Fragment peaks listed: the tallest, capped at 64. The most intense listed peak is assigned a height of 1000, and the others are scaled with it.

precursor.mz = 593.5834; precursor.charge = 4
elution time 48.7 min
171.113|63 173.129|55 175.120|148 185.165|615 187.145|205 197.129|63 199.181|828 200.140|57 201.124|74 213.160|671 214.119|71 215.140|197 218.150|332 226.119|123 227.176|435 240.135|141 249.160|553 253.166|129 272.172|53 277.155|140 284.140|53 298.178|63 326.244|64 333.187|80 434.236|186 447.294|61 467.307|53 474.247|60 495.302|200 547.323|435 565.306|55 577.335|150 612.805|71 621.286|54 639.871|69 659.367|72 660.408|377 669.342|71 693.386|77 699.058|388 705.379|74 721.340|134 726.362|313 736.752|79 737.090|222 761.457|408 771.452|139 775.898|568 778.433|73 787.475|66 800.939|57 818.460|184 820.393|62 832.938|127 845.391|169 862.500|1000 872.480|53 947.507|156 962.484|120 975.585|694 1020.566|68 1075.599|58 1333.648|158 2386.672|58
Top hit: YLIRPQPWLEKEIEEATKK (prob. 99%)
Modified residues: none; Chemical formula: C110H175N27O31; Precursor mass error: +4.1 ppm; Backbone bonds with an ion: 9 of 18; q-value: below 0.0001; From protein: Alpha-(1,6)-fucosyltransferase (Fut8, Q9WTS2); Protein's organism: Mus musculus; Observed mass: 2370.304 Da
Fragment ions: {"a2+": 249.160, "b2+": 277.155, "y4+": 447.294, "y11++": 659.367, "y17+++": 699.058, "y6+": 705.379, "y18+++": 736.752, "b6+": 771.452, "y13++": 800.939, "y7+": 818.460, "y8+": 947.507, "y9+": 1075.599}

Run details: The sample under study is from Mus musculus. Recorded for this sample: strain: GAN-KP gastric cancer cells; material: extracellular vesicles from conditioned medium. The peptides result from digestion with trypsin. Tandem mass spectra were obtained on Q Exactive.